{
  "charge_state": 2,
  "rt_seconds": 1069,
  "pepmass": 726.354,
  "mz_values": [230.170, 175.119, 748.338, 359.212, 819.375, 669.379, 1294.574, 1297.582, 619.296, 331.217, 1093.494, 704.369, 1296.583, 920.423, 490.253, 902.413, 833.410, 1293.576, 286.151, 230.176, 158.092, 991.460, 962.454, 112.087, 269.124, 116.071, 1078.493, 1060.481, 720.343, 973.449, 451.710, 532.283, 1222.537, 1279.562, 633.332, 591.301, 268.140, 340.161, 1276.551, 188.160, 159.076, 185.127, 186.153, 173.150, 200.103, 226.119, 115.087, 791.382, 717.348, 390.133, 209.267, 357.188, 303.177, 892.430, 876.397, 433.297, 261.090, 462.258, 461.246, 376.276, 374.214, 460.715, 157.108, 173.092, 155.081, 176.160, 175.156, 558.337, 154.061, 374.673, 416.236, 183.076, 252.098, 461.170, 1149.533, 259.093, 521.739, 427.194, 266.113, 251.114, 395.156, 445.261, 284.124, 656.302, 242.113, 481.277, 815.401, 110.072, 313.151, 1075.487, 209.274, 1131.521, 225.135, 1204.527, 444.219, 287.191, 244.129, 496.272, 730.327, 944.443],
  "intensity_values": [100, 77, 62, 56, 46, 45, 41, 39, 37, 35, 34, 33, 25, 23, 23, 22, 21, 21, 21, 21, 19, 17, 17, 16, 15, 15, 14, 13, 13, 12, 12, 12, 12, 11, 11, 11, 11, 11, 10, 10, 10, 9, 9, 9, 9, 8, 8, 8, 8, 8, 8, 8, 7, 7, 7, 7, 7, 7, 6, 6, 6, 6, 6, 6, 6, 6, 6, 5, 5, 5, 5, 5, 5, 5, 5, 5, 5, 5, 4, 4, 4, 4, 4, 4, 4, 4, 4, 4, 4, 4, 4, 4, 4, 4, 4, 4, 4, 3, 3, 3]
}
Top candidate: (tmt)-EMEEATASAQR
Reliability: 99%
Could also be: none found
PTMs: a TMT 6/10/11-plex tag on the N-terminus
Elemental formula: C55[13C]4H99N16[15N]O23S
Explained intensity: 65%
Bond coverage: 10 of 10
Neutral mass: 1450.693 Da
Stretches of unproven order: none
Assignments: {"230.170": "whole tag", "175.119": "y1", "748.338": "b4", "359.212": "b1", "819.375": "b5", "619.296": "b3", "331.217": "a1", "1093.494": "y10", "704.369": "y7", "920.423": "b6", "490.253": "b2", "902.413": "b6-H2O", "833.410": "y8", "286.151": "y2-NH3", "158.092": "y1-NH3", "991.460": "b7", "962.454": "y9", "112.087": "R-NH3 immonium", "1078.493": "b8", "1060.481": "b8-H2O", "720.343": "a4", "973.449": "b7-H2O", "532.283": "y5", "633.332": "y6", "591.301": "a3", "159.076": "internal AS", "200.103": "internal AQ", "226.119": "internal ATA-H2O", "791.382": "a5", "717.348": "precursor-H2O²⁺", "390.133": "internal MEE", "357.188": "y3-NH3", "303.177": "y2", "892.430": "a6", "261.090": "internal ME", "462.258": "a2", "461.246": "y4", "374.214": "y3", "157.108": "y1-H2O", "173.092": "internal AT", "155.081": "internal AT-H2O", "461.170": "internal MEEA", "1149.533": "b9", "259.093": "internal EE", "815.401": "y8-H2O", "1075.487": "y10-H2O", "1131.521": "b9-H2O", "444.219": "y4-NH3", "244.129": "internal ATA", "730.327": "b4-H2O", "944.443": "y9-H2O"}

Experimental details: This sample is of Homo sapiens origin. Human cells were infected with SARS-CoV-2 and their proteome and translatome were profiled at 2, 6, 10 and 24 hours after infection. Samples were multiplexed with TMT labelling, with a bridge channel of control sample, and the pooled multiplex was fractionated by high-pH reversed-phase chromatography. Recorded for this sample: run type: fraction series; material: cells; fraction: 1. enzyme=trypsin. Spectra from Q Exactive HF, fragmentation method HCD.